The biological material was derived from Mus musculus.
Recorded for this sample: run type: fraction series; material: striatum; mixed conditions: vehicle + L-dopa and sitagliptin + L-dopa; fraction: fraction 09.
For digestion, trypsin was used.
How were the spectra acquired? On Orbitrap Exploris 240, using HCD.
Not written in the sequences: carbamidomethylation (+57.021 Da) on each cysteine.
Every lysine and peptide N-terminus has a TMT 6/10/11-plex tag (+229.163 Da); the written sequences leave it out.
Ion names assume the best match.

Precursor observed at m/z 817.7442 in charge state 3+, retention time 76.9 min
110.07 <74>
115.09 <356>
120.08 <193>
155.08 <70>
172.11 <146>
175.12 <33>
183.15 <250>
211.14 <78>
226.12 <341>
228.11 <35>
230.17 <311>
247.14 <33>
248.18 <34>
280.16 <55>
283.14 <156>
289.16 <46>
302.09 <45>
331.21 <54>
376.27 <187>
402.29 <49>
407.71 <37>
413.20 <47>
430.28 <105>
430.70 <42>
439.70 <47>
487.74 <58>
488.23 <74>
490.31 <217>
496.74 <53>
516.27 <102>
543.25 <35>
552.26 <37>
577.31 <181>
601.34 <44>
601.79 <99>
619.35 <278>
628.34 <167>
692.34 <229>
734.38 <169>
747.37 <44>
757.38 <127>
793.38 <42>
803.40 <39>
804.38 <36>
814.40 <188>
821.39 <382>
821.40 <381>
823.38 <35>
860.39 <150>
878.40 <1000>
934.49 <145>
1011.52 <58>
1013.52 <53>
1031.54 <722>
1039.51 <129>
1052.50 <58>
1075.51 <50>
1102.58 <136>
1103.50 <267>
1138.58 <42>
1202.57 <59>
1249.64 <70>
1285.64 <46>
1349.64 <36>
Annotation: Imm-F (120.08) | int. GP (155.08) | int. PL-CO (183.15) | int. PL (211.14) | int. PQ (226.12) | cleaved tag (230.17) | int. VF (247.14) | int. GPQ (283.14) | int. DEG (302.09) | b1 (331.21) | y1 (376.27) | a2 (402.29) | int. PLSD (413.20) | b2 (430.28) | y2 (490.31) | y7++ (516.27) | b3 (577.31) | y3-H2O (601.34) | y3 (619.35) | b4-CH4SO (628.34) | b4 (692.34) | y4 (734.38) | b5-CH4SO (757.38) | y5-H2O (803.40) | y5-NH3 (804.38) | b6-CH4SO (814.40) | b6-H2O (860.39) | b6 (878.40) | y6 (934.49) | y7-H2O (1013.52) | y7 (1031.54) | b8-CH4SO (1039.51) | y17-NH3++ (1052.50) | a8 (1075.51) | y8 (1102.58) | b8 (1103.50) | b9-CH4SO (1138.58) | b9 (1202.57) | y9 (1249.64) | b10-CH4SO (1285.64) | b10 (1349.64)
Assignment: TVM[+15.9949]DEGPQVFAPLSDENK
Chance of being right: 99%
Could also be: nothing close
Modifications: oxidation on M3
Molecular formula: C101[13C]8H173N23[15N]2O36S
Monoisotopic mass: 2450.2405 Da
Precursor error: -12.1 ppm
Cleavages seen: 14 of 17
Protein match: Centromere/kinetochore protein zw10 homolog (Zw10, O54692)
Protein positions: 688-705
Organism: Mus musculus
Order not fixed by the main ion series: E5-G6, P7-Q8, L13-S14